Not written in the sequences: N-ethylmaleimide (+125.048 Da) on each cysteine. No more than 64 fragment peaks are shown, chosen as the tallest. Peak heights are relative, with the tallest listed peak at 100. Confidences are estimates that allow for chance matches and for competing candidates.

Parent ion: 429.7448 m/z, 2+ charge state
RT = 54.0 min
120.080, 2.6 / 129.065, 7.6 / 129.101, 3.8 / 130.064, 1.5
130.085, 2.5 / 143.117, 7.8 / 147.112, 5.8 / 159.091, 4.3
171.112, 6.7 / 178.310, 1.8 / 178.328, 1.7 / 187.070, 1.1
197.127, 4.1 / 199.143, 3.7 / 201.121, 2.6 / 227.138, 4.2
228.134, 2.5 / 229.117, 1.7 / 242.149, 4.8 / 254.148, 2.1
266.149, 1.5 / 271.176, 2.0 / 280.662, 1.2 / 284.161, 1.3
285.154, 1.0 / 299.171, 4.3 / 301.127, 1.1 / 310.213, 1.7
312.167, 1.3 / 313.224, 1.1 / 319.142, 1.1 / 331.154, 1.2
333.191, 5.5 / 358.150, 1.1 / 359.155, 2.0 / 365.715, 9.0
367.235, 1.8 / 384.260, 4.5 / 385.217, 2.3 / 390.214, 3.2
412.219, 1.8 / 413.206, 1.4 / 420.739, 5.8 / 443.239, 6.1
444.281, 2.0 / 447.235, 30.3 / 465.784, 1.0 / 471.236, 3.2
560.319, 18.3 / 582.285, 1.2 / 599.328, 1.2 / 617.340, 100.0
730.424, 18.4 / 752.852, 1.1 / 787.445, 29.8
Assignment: AGLGLGGWK (0.99)
Error: -1.0 ppm; Bonds covered: 8 of 8; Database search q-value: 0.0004; Measured neutral mass: 857.475 Da
Peak annotations:
ion	m/z
b2	129.065
y1-H2O	129.101
y1-NH3	130.085
GL-CO internal	143.117
y1	147.112
Imm-W	159.091
GL internal	171.112
GLG internal	228.134
b3	242.149
a4	271.176
y5++	280.662
GLGG internal	285.154
b4	299.171
GGW internal	301.127
y2	333.191
y7++	365.715
y3	390.214
parent-H2O++	420.739
y4	447.235
y5	560.319
y6	617.340
y7	730.424
y8	787.445

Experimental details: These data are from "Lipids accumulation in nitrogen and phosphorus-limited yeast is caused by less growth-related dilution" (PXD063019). The study's record names Yarrowia lipolytica and Rhodotorula toruloides. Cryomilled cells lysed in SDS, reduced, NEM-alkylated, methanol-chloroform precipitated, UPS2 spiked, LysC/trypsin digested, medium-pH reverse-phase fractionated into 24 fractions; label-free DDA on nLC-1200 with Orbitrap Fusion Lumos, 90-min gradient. Recorded for this sample: strain: IFO0880; material: cells; method: label-free data-dependent acquisition, Orbitrap Fusion Lumos. Peptides were generated by digestion with trypsin. Fragmentation: HCD.